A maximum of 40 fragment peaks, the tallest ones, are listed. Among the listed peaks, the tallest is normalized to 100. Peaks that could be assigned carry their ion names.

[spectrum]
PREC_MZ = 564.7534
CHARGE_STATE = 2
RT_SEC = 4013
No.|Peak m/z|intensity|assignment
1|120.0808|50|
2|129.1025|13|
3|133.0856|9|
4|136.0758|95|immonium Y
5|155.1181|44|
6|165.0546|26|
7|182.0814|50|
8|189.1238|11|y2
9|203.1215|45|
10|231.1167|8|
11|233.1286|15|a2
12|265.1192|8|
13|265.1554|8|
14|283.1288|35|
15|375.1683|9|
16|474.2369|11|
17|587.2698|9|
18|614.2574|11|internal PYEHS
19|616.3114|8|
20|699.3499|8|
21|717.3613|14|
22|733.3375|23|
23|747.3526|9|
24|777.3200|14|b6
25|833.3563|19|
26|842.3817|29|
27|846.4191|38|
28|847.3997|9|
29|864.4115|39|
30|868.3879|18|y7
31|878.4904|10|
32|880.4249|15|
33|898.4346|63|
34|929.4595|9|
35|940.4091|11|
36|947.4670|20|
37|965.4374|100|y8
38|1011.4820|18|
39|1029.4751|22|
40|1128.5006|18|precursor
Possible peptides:
1) YPYEHSYGL: very high, 98%
Mods: none
Formula: C54H69N11O16
Intensity explained: 29%
Source protein: Atlastin-2 (ATL2, Q8NHH9)
Position in protein: 248-256
Order not fixed by the main ion series: Y3-S6, G8-L9
Apparently also in the isolation window: VMDKMQLTY [z=2] - y1 182.0814, b2 231.1167, y2 283.1288, b4 474.2369, b6 733.3375, b7 846.4191, y7 898.4346, b8 947.4670, y8 1029.4751

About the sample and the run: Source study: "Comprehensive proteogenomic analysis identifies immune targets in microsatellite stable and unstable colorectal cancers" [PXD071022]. Taxon: Homo sapiens. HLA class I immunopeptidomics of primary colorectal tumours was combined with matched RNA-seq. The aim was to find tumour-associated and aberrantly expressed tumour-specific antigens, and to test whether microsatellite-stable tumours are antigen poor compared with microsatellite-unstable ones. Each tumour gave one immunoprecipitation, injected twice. Experimental condition: material: primary tumor tissue (large intestine); clinical group: colorectal adenocarcinoma; extract: HLA class I peptides (W6/32 immunoprecipitation). The peptides were measured without protease digestion. The data come from Orbitrap Ascend.